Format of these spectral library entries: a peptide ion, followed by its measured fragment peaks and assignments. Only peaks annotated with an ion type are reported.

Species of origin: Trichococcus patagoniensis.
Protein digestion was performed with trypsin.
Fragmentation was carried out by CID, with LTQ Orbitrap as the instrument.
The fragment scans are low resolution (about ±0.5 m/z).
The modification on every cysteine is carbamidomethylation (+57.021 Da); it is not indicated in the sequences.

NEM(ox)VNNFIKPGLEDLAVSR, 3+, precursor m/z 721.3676
528.9 → 54 (y10^2+);
592.8 → 100 (y11^2+);
604.3 → 23 (b5);
640.5 → 18 (y17^3+ or y12-H2O^2+);
649.5 → 69 (y12^2+);
780.0 → 25 (y14^2+);
837.1 → 50 (y15^2+);
886.5 → 33 (y16^2+);
901.4 → 18 (b16^2+);
951.0 → 23 (b17^2+ or y17-H2O^2+);
960.1 → 68 (y17^2+);
994.7 → 14 (b18^2+);
1106.4 → 14 (b9)
P(correct): 99%

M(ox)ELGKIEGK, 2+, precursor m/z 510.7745
204.3 → 22 (y2);
249.0 → 5 (a2);
259.2 → 13 (b2-H2O);
277.0 → 15 (b2);
333.2 → 5 (y3);
390.2 → 35 (b3);
437.3 → 6 (y8^2+);
446.2 → 23 (y4);
501.8 → 33 (prec-H2O^2+);
613.3 → 12 (y6-H2O);
631.2 → 52 (y6);
688.4 → 9 (b6);
744.3 → 58 (y7);
817.2 → 100 (b7);
873.4 → 7 (y8);
874.3 → 8 (b8)
P(correct): 99%

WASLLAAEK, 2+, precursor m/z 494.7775
257.8 → 15 (b2);
418.1 → 3 (y4);
439.9 → 5 (b4-H2O);
486.0 → 100 (prec-H2O^2+);
531.1 → 6 (y5);
644.2 → 4 (y6);
731.1 → 45 (y7);
732.0 → 2 (y7 isotope);
842.1 → 3 (b8)
P(correct): 99%